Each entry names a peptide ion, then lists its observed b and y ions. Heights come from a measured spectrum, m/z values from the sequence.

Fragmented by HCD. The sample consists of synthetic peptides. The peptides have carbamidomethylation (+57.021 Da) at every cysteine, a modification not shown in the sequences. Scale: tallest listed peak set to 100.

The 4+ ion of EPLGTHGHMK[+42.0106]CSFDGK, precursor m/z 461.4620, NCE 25
1) 147.113  5 (y1)
2) 204.134  21 (y2)
3) 319.161  11 (y3)
4) 449.197  10 (y11+++)
5) 466.230  7 (y4)
6) 482.880  3 (y12+++)
7) 501.887  100 (y13+++)
8) 507.723  5 (y8++)
9) 539.582  32 (y14+++)
10) 553.262  8 (y5)
11) 565.774  2 (b10++)
12) 571.933  1 (y15+++)
13) 604.763  8 (y10++)
14) 673.292  7 (y11++)
15) 713.292  5 (y6)

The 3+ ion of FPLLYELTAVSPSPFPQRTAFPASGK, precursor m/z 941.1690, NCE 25
1) 245.128  17 (b2)
2) 358.213  33 (b3)
3) 459.256  33 (y5)
4) 471.297  50 (b4)
5) 763.403  17 (b6)
6) 794.418  50 (y15++)
7) 837.934  100 (y16++)
8) 876.487  17 (b7)
9) 887.468  67 (y17++)
10) 922.986  50 (y18++)
11) 973.510  67 (y19++)
12) 1030.052  50 (y20++)
13) 1094.573  50 (y21++)
14) 1147.640  17 (b10)
15) 1176.105  83 (y22++)
16) 1232.647  33 (y23++)

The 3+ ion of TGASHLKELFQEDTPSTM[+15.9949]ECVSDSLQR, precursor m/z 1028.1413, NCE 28
1) 175.119  16 (y1)
2) 303.178  8 (y2)
3) 416.262  8 (y3)
4) 454.204  8 (b5)
5) 503.294  24 (y4)
6) 567.289  16 (b6)
7) 606.822  8 (b11++)
8) 618.321  8 (y5)
9) 671.292  5 (y11++)
10) 671.344  5 (b12++)
11) 695.383  8 (b7)
12) 705.353  46 (y6)
13) 728.857  30 (b13++)
14) 763.335  100 (y13++)
15) 779.381  27 (b14++)
16) 804.421  16 (y7)
17) 813.859  11 (y14++)
18) 824.426  8 (b8)
19) 871.423  3 (b16++)
20) 937.510  14 (b9)
21) 964.452  27 (y8)
22) 995.465  8 (b18++)
23) 999.923  3 (y17++)
24) 1059.986  5 (b19++)
25) 1084.579  14 (b10)
26) 1093.494  19 (y9)
27) 1140.001  3 (b20++)
28) 1212.637  14 (b11)
29) 1240.530  16 (y10)
30) 1341.577  8 (y11)
31) 1428.609  11 (y12)
32) 1456.707  11 (b13)
33) 1462.674  8 (y25++)
34) 1525.662  38 (y13)
35) 1557.754  24 (b14)
36) 1626.710  5 (y14)

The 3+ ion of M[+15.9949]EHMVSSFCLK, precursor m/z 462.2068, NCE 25
1) 147.113  6 (y1)
2) 260.197  5 (y2)
3) 273.096  7 (b4++)
4) 284.152  8 (y4++)
5) 322.630  5 (b5++)
6) 327.668  9 (y5++)
7) 366.146  10 (b6++)
8) 371.184  13 (y6++)
9) 414.144  22 (b3)
10) 420.228  26 (y3)
11) 545.185  32 (b4)
12) 554.768  7 (y9++)
13) 567.296  46 (y4)
14) 619.289  6 (y10++)
15) 644.253  19 (b5)
16) 654.328  57 (y5)
17) 731.285  6 (b6)
18) 741.360  100 (y6)
19) 818.317  2 (b7)
20) 840.428  8 (y7)

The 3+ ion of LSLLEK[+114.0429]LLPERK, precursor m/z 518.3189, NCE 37
1) 147.113  1 (y1)
2) 201.123  19 (b2)
3) 265.158  5 (y4++)
4) 303.214  8 (y2)
5) 314.207  6 (b3)
6) 427.292  1 (b4)
7) 432.257  3 (y3)
8) 499.311  6 (y7++)
9) 529.309  100 (y4)
10) 556.334  2 (b5)
11) 563.833  5 (y8++)
12) 620.375  9 (y9++)
13) 642.393  31 (y5)
14) 676.917  4 (y10++)
15) 720.433  5 (y11++)
16) 755.477  25 (y6)
17) 798.472  4 (b6)
18) 911.556  4 (b7)
19) 997.615  11 (y7)
20) 1126.658  11 (y8)
21) 1239.742  4 (y9)

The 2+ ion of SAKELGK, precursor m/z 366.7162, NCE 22
1) 147.113  31 (y1)
2) 159.076  36 (b2)
3) 204.134  22 (y2)
4) 287.171  9 (b3)
5) 287.682  42 (y5++)
6) 317.218  31 (y3)
7) 323.200  46 (y6++)
8) 416.214  25 (b4)
9) 446.261  41 (y4)
10) 529.298  17 (b5)
11) 574.356  100 (y5)
12) 586.320  33 (b6)
13) 645.393  15 (y6)

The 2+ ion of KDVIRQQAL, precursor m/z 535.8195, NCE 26
1) 132.102  5 (y1)
2) 203.139  10 (y2)
3) 244.129  19 (b2)
4) 331.198  2 (y3)
5) 343.198  12 (b3)
6) 370.724  3 (b6++)
7) 434.754  32 (b7++)
8) 456.282  32 (b4)
9) 459.256  3 (y4)
10) 470.272  100 (b8++)
11) 612.383  8 (b5)
12) 615.357  27 (y5)
13) 728.441  28 (y6)
14) 740.441  6 (b6)
15) 827.510  45 (y7)
16) 868.500  8 (b7)
17) 939.537  3 (b8)
18) 942.537  83 (y8)